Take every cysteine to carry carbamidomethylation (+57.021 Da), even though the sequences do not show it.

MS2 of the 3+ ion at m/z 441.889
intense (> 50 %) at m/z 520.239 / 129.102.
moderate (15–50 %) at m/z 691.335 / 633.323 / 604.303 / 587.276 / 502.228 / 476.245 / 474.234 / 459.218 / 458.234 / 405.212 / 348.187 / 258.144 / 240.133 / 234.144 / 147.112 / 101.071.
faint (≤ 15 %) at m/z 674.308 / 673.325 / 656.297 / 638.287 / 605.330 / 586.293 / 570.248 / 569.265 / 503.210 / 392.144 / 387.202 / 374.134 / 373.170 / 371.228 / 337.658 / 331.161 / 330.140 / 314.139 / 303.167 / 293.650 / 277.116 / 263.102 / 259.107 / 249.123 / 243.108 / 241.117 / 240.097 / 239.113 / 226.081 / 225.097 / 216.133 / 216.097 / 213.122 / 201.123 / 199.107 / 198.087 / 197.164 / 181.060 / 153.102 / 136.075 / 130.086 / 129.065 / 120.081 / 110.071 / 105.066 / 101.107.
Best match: KEFDISQQNSK (confident, 99%)
Modified residues: none
Chemical formula: C56H90N16O21
Monoisotopic mass: 1322.6466 Da
Share of listed intensity explained: 83%
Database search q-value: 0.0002
Protein match: Myosin-6 (Myh6, Q02566)
Species: Mus musculus
Precursor neutral mass: 1322.645 Da
Ion assignments:
y1	147.112
y2	234.144
y3	348.187
y4	476.245
y5	604.303
y6	691.335
b2	258.144
b3	405.212
b4	520.239
b5	633.323
y1-H2O	129.102
y1-NH3	130.086
y2-H2O	216.133
y3-NH3	331.161
y4-H2O	458.234
y4-NH3	459.218
y5-H2O	586.293
y5-NH3	587.276
y5-H2O 2+	293.650
y6-H2O	673.325
y6-NH3	674.308
y6-NH3 2+	337.658
b2-H2O	240.133
b2-NH3	241.117
b3-H2O	387.202
b4-H2O	502.228
b4-NH3	503.210
a1	101.107
a5	605.330
int. SQ-H2O	198.087
int. IS	201.123
int. SQ	216.097
int. QN	243.108
int. EF-CO	249.123
int. EF-H2O	259.107
int. FD	263.102
int. EF	277.116
int. QNS	330.140
int. EFD-H2O	374.134
int. EFD	392.144
imm. Q	101.071
imm. F	120.081

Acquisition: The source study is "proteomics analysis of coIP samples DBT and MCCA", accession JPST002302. Species sampled: Mus musculus. The sample: genotype: wild type; treatment: anti-MCCA antibody pull-down. Enzyme: trypsin. The measurements used Q Exactive as the mass spectrometer and HCD for fragmentation.